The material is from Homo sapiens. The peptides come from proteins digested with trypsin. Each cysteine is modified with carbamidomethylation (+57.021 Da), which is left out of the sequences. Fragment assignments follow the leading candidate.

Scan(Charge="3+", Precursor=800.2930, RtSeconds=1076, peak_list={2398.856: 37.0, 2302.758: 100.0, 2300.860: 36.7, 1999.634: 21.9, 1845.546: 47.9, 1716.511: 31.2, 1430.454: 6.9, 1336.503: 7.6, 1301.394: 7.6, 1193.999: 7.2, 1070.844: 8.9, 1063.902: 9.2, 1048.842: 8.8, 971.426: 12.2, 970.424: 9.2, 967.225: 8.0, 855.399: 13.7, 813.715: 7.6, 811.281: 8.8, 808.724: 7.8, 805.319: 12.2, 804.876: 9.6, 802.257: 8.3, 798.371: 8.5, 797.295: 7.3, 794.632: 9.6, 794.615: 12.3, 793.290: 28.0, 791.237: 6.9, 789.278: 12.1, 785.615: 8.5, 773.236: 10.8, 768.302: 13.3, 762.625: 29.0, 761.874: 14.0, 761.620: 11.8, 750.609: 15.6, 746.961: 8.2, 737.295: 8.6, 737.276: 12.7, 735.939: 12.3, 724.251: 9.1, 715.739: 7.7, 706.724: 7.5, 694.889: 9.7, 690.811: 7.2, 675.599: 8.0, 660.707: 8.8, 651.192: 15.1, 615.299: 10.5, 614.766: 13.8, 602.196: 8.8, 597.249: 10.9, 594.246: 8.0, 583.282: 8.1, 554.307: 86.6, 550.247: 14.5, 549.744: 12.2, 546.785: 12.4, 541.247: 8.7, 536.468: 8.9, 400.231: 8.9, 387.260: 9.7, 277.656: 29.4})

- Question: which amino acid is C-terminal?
  Arginine (R)

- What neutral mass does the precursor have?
  2397.857 Da, found by subtracting 1.00728 from the m/z and multiplying the difference by 3.

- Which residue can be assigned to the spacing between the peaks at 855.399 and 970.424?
  They sit 115.025 apart, and that matches aspartate (D) (residue mass 115.027).

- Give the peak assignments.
  277.656: y5²⁺
400.231: y3
549.744: y10²⁺
550.247: y10²⁺ isotope
554.307: y5
602.196: b9-H3PO4²⁺
651.192: b9²⁺
773.236: b5-H2O
791.237: b5
794.615: prec-NH3³⁺
798.371: y7
855.399: y8
970.424: y9
1048.842: b17²⁺
1063.902: b18-H3PO4²⁺
1301.394: b9
1716.511: b13
1845.546: b14
1999.634: b16
2398.856: prec

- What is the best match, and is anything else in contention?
  M[Oxidation]REDY[Phospho]DS[Phospho]VEQDGDEPGPQR (confidence 0.99)